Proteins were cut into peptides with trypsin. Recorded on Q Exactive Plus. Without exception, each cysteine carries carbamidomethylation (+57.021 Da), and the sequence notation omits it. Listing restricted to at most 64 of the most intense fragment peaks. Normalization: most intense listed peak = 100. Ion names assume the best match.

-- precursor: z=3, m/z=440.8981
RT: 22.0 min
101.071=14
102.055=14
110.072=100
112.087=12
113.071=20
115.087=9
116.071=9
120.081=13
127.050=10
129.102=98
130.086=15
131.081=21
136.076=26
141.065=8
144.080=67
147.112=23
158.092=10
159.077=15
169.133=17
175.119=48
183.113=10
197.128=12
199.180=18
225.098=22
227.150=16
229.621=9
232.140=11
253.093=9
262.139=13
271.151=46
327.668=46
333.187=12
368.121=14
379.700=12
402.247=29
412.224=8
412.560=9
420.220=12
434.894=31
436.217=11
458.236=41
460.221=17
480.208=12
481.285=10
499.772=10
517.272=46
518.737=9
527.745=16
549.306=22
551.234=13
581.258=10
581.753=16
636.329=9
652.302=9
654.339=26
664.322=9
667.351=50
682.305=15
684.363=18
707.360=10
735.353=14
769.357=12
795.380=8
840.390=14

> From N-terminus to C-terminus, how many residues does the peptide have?
11 residues long.

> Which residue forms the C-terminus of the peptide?
Arginine [R].

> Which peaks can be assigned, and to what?
y1 at 175.119 | y3 at 402.247 | y4 at 517.272 | y5(2+) at 327.668 | y6 at 769.357 | y7 at 840.390 | b2 at 271.151 | b4 at 481.285 | b6 at 667.351 | b8(2+) at 460.221 | y1-NH3 at 158.092 | b4-H2O(2+) at 232.140 | p-H2O(3+) at 434.894 | int. DHD at 368.121 | imm(Q) at 101.071 | imm(H) at 110.072 | imm(R-NH3) at 112.087

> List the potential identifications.
RNPLADHDQVR
ID confidence: 0.99

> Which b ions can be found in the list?
b2, b4, b6 and b8.

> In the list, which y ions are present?
y1, y3, y4, y5, y6 and y7.

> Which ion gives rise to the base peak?
What appears at m/z 110.072 is imm(H), namely the immonium ion of histidine.

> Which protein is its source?
Putative splicesome-associated protein (TGGT1_221950, S7ULB8), residues 273 to 283.